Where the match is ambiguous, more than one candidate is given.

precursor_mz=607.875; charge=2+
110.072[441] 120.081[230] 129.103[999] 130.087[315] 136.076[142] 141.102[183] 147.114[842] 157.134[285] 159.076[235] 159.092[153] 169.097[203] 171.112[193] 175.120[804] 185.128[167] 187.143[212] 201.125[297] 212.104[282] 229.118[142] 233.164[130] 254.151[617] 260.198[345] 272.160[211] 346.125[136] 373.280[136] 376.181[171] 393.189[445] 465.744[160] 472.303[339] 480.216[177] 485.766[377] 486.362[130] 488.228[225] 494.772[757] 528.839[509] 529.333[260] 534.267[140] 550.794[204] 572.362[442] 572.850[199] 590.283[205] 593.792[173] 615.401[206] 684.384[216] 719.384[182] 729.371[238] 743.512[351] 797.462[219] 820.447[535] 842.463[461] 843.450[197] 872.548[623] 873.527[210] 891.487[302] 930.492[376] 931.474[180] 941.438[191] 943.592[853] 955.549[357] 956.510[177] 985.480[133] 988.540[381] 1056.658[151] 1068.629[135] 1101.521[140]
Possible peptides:
1. ASLAEKEILLK	99%
PTMs: none; Bonds covered: 10 of 10; Protein match: histidine kinase (C3Y92_00870, A0A4P6HG00); Protein positions: 499-509; Observed mass: 1213.735 Da
What each peak is: [(129.103, "y1-H2O"), (130.087, "y1-NH3"), (147.114, "y1"), (159.076, "b2"), (254.151, "b3-H2O"), (260.198, "y2"), (272.160, "b3"), (373.280, "y3"), (472.303, "y8++"), (486.362, "y4"), (528.839, "y9++"), (572.362, "y10++"), (615.401, "y5"), (729.371, "b7"), (743.512, "y6"), (842.463, "b8"), (872.548, "y7"), (943.592, "y8"), (955.549, "b9"), (1056.658, "y9"), (1068.629, "b10")]

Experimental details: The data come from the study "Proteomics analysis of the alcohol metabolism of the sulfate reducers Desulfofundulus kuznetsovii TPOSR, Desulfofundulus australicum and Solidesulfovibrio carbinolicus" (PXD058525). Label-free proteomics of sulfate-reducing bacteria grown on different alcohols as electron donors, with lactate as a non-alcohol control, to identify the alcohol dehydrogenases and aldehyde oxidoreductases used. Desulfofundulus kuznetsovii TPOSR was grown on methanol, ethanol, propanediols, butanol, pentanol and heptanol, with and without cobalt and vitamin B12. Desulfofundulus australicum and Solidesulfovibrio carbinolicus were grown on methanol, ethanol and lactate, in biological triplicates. The protease here was trypsin. Fragmentation was carried out by HCD, with Orbitrap Exploris 480 as the instrument.